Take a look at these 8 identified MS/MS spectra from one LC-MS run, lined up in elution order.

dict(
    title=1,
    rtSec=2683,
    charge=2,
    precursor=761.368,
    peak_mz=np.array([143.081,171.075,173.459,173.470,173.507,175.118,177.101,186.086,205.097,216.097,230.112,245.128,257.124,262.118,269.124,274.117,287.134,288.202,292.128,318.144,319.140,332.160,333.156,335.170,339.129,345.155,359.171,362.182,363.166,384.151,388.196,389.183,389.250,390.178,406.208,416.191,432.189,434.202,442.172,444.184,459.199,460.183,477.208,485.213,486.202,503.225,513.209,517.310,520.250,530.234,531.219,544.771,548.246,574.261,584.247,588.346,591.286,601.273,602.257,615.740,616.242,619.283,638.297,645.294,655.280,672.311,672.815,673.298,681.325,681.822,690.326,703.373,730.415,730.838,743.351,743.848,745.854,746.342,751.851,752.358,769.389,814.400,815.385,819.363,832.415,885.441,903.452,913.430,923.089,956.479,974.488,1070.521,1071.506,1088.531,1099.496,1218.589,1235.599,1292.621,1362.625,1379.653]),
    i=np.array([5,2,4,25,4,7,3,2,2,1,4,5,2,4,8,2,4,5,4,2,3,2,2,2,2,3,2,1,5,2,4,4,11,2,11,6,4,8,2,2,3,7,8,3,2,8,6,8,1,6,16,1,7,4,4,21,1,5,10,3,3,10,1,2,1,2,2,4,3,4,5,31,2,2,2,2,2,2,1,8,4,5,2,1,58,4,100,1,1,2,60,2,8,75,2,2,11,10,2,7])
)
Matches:
1. AASGFNAAEDAQTLR, very strong, 99%
Calculated monoisotopic mass: 1520.7219 Da | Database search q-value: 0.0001
Ions assigned:
175.118,y_1
288.202,y_2
389.250,y_3
517.310,y_4
588.346,y_5
703.373,y_6
832.415,y_7
903.452,y_8
974.488,y_9
1088.531,y_10
544.771,y_10++
1235.599,y_11
1292.621,y_12
1379.653,y_13
143.081,b_2
230.112,b_3
287.134,b_4
434.202,b_5
548.246,b_6
619.283,b_7
690.326,b_8
819.363,b_9
814.400,y_7-H2O
815.385,y_7-NH3
885.441,y_8-H2O
956.479,y_9-H2O
1070.521,y_10-H2O
1071.506,y_10-NH3
638.297,y_12-NH3++
1362.625,y_13-NH3
681.325,y_13-H2O++
681.822,y_13-NH3++
269.124,b_4-H2O
416.191,b_5-H2O
530.234,b_6-H2O
531.219,b_6-NH3
601.273,b_7-H2O
602.257,b_7-NH3
672.311,b_8-H2O
673.298,b_8-NH3
406.208,a_5
520.250,a_6
591.286,a_7
752.358,parent-H2O++
177.101,internal GF-CO
186.086,internal NA
205.097,internal GF
216.097,internal ASG
257.124,internal NAA
262.118,internal FN
274.117,internal SGF-H2O
292.128,internal SGF
319.140,internal GFN
333.156,internal FNA
363.166,internal ASGF
390.178,internal GFNA

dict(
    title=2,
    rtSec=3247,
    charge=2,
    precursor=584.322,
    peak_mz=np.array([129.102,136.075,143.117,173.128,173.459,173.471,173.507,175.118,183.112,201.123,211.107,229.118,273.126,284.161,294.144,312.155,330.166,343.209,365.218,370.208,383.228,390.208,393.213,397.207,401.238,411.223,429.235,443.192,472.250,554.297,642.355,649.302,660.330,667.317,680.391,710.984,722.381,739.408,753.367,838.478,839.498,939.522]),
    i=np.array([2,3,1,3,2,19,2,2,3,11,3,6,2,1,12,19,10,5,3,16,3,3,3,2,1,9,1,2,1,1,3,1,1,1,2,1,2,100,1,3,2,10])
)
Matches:
1. EVTVPGLEPAR, very strong, 99%
Calculated monoisotopic mass: 1166.6295 Da | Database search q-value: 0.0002
Ions assigned:
175.118,y_1
343.209,y_3
472.250,y_4
642.355,y_6
739.408,y_7
370.208,y_7++
838.478,y_8
939.522,y_9
229.118,b_2
330.166,b_3
429.235,b_4
722.381,y_7-NH3
211.107,b_2-H2O
312.155,b_3-H2O
411.223,b_4-H2O
201.123,a_2
401.238,a_4
397.207,internal PGLE

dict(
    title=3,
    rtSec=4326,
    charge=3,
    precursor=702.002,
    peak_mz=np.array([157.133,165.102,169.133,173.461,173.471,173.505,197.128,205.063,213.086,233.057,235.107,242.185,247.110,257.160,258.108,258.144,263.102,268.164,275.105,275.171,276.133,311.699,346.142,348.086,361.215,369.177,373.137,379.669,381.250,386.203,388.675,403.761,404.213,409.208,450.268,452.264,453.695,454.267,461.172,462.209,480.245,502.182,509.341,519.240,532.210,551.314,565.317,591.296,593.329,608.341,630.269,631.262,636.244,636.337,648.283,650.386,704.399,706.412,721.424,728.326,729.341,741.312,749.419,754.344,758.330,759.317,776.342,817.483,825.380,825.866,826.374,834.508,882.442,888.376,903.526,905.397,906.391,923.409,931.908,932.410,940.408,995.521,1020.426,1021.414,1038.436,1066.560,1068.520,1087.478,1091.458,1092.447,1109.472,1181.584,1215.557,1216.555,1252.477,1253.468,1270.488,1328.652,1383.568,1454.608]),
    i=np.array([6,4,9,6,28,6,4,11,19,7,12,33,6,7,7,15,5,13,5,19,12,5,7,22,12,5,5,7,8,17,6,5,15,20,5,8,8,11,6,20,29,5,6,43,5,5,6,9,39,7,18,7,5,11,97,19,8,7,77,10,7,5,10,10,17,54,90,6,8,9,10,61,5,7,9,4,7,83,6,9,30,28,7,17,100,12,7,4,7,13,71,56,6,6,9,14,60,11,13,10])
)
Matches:
1. LKPDPVALC(cm)ADFQEDEQK, very strong, 99%
Calculated monoisotopic mass: 2102.9830 Da | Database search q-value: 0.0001
Ions assigned:
275.171,y_2
404.213,y_3
519.240,y_4
648.283,y_5
776.342,y_6
388.675,y_6++
923.409,y_7
462.209,y_7++
1038.436,y_8
1109.472,y_9
1270.488,y_10
1383.568,y_11
1454.608,y_12
825.866,y_14++
931.908,y_16++
242.185,b_2
454.267,b_4
551.314,b_5
650.386,b_6
721.424,b_7
361.215,b_7++
834.508,b_8
995.521,b_9
1066.560,b_10
1181.584,b_11
591.296,b_11++
1328.652,b_12
257.160,y_2-H2O
258.144,y_2-NH3
386.203,y_3-H2O
630.269,y_5-H2O
631.262,y_5-NH3
758.330,y_6-H2O
759.317,y_6-NH3
379.669,y_6-H2O++
905.397,y_7-H2O
906.391,y_7-NH3
453.695,y_7-NH3++
1020.426,y_8-H2O
1021.414,y_8-NH3
1091.458,y_9-H2O
1092.447,y_9-NH3
1252.477,y_10-H2O
1253.468,y_10-NH3
704.399,b_7-NH3
817.483,b_8-NH3
169.133,internal PV-CO
197.128,internal PV
205.063,internal C(cm)A-CO
213.086,internal PD
233.057,internal C(cm)A
235.107,internal DF-CO
247.110,internal LC(cm)-CO
258.108,internal QE
263.102,internal DF
268.164,internal PVA
275.105,internal LC(cm)
276.133,internal FQ
346.142,internal ALC(cm)
348.086,internal C(cm)AD
373.137,internal QED
381.250,internal PVAL
409.208,internal PDPV
461.172,internal LC(cm)AD
480.245,internal PDPVA
593.329,internal PDPVAL
826.374,y_14++ 13C
932.410,y_16++ 13C

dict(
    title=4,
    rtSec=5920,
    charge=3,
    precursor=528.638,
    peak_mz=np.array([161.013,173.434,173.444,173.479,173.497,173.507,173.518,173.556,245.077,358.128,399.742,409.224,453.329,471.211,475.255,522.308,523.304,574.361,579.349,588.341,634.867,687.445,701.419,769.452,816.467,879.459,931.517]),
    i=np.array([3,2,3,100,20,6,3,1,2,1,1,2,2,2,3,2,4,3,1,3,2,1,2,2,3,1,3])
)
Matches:
1. QAVQILDELADKLK, strong, 90%
Calculated monoisotopic mass: 1582.8930 Da | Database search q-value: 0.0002
Ions assigned:
574.361,y_5
687.445,y_6
931.517,y_8
579.349,y_10++
399.742,y_7-H2O++
634.867,y_11-NH3++
409.224,b_4-H2O
522.308,b_5-H2O
879.459,b_8-H2O

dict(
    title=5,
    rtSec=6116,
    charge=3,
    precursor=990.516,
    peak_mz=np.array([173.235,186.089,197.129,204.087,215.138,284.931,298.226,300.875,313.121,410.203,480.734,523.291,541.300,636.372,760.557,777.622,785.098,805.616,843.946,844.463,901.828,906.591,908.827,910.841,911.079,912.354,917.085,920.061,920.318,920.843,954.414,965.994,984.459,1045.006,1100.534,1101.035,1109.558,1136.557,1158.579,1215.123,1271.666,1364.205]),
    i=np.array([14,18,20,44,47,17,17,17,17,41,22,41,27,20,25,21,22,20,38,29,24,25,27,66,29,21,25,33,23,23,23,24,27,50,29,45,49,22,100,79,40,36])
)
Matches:
1. EIGQLIVQSAEDPEKSDSQVIQDISLK, strong, 90%
Calculated monoisotopic mass: 2968.5241 Da | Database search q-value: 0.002 | Protein match: DENN domain containing 10 (DENND10, A0A4X1SXC8) | Protein positions: 337-363
Ions assigned:
843.946,y_15++
965.994,y_17++
1045.006,y_19++
1158.579,y_21++
1215.123,y_22++
1271.666,y_23++
1364.205,y_25++
541.300,b_5
1100.534,y_20-NH3++
410.203,b_4-H2O
523.291,b_5-H2O
636.372,b_6-H2O
215.138,a_2
186.089,internal GQ
1101.035,y_20-NH3++ 13C

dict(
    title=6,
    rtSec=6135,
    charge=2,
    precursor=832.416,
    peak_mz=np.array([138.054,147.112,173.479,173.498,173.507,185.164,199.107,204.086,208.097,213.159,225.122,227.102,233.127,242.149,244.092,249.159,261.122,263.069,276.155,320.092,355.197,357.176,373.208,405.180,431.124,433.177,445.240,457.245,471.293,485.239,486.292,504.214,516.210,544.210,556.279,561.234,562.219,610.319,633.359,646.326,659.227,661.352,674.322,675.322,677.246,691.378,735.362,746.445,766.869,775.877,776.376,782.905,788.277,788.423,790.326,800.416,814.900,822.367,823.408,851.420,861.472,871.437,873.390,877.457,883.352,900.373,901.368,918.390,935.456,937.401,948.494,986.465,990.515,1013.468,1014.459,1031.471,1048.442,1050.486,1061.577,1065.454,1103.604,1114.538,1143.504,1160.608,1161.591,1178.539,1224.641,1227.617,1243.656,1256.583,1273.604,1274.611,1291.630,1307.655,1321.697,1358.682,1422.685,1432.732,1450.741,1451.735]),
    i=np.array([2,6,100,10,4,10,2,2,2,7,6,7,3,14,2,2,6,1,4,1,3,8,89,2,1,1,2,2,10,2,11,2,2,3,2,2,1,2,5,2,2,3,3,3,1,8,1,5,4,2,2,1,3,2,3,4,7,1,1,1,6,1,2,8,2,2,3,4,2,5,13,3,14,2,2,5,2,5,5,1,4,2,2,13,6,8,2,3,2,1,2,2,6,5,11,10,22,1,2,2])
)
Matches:
1. LQDM(ox)GLEDLFIPEK, very strong, 99%
Calculated monoisotopic mass: 1662.8175 Da | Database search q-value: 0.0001
Ions assigned:
147.112,y_1
276.155,y_2
373.208,y_3
486.292,y_4
633.359,y_5
746.445,y_6
861.472,y_7
990.515,y_8
1103.604,y_9
1160.608,y_10
1307.655,y_11
1422.685,y_12
775.877,y_13++
242.149,b_2
357.176,b_3
504.214,b_4
561.234,b_5
674.322,b_6
918.390,b_8
1031.471,b_9
1178.539,b_10
1291.630,b_11
355.197,y_3-H2O
1243.656,y_11-CH4SO
1358.682,y_12-CH4SO
766.869,y_13-H2O++
225.122,b_2-NH3
544.210,b_5-NH3
610.319,b_6-CH4SO
900.373,b_8-H2O
901.368,b_8-NH3
1013.468,b_9-H2O
1014.459,b_9-NH3
1114.538,b_10-CH4SO
1273.604,b_11-H2O
1274.611,b_11-NH3
646.326,a_6
800.416,parent-CH4SO++
823.408,parent-H2O++
199.107,internal PE-CO
227.102,internal PE
244.092,internal QD
263.069,internal DM(ox)
320.092,internal DM(ox)G
433.177,internal DM(ox)GL
776.376,y_13++ 13C
Likely co-fragmented peptide: IVEPYIAWGYPNLK, 2+, precursor 831.95. Ions: b_2 213.159, y_4 471.293, y_6 691.378, y_7 877.457, y_8 948.494, y_9 1061.577, y_10 1224.641, y_11 1321.697, y_12 1450.741

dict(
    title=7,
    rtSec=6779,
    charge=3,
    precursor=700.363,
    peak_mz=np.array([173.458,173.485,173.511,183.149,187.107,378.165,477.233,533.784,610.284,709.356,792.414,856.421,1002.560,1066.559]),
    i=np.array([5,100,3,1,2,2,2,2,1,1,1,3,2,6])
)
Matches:
1. DVYVVTDQIPIFVTM(ox)SQK, strong, 90%
Calculated monoisotopic mass: 2098.0656 Da | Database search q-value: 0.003 | Protein match: Transmembrane glycoprotein NMB (GPNMB, A0A4X1T3F0) | Protein positions: 262-279
Ions assigned:
610.284,y_5
709.356,y_6
856.421,y_7
1066.559,y_9
533.784,y_9++
378.165,b_3
477.233,b_4
1002.560,y_9-CH4SO
187.107,a_2

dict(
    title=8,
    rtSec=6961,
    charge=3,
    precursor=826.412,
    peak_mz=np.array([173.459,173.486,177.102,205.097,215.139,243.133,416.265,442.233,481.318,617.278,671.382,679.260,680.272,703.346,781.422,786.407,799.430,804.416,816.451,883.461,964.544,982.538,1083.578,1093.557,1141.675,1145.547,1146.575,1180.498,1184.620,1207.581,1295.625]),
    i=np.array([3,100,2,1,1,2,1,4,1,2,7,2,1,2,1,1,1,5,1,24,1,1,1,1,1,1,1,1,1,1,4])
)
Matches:
1. GFEESEPLSGFLTTVPDGPTQLR, strong, 90%
Calculated monoisotopic mass: 2476.2122 Da | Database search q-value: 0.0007
Ions assigned:
416.265,y_3
671.382,y_6
786.407,y_7
883.461,y_8
442.233,y_8++
982.538,y_9
1083.578,y_10
1184.620,y_11
205.097,b_2
679.260,b_6
1180.498,b_11
177.102,a_2

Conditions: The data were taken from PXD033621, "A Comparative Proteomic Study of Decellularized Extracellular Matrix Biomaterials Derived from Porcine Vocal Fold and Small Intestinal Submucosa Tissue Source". The sample was prepared from Sus scrofa. The study compares the proteomes of decellularized extracellular matrix (dECM) biomaterials from two porcine tissue sources. Native vocal fold tissue, vocal fold dECM, and a commercial small intestinal submucosa dECM were each analysed in six runs. Sample details: material: small intestinal submucosa; treatment: decellularized (commercial). Digestion was done with trypsin. Instrument | Orbitrap Fusion.